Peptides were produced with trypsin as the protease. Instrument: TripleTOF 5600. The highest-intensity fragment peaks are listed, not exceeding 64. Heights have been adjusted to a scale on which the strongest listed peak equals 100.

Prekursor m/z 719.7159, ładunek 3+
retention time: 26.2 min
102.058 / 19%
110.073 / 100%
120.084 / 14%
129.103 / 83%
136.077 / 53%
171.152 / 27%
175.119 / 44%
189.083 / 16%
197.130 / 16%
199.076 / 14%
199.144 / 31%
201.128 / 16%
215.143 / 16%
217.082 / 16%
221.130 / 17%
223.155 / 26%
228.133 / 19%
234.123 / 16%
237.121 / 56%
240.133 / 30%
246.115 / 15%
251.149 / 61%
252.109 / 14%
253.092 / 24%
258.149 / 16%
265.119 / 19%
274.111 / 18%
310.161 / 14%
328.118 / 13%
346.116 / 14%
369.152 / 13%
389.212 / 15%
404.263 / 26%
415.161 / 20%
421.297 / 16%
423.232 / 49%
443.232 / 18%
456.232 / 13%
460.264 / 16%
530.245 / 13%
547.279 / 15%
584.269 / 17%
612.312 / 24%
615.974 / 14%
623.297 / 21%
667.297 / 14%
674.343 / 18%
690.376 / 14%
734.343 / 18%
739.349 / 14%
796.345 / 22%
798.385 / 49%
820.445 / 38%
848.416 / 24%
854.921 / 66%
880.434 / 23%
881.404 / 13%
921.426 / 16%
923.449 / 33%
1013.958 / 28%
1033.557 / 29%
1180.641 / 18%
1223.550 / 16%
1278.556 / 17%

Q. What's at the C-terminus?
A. R = arginine.

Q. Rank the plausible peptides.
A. VVLHLKEDQTEYLEERR
Estimated confidence: firm
Close rivals: -

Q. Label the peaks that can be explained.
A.
175.12,y1
460.26,y3
612.31,y9++
734.34,y11++
798.39,y12++
854.92,y13++
923.45,y14++
615.97,y14+++
199.14,b2
443.23,y3-NH3
848.42,y6-NH3
171.15,a2
110.07,immonium H
136.08,immonium Y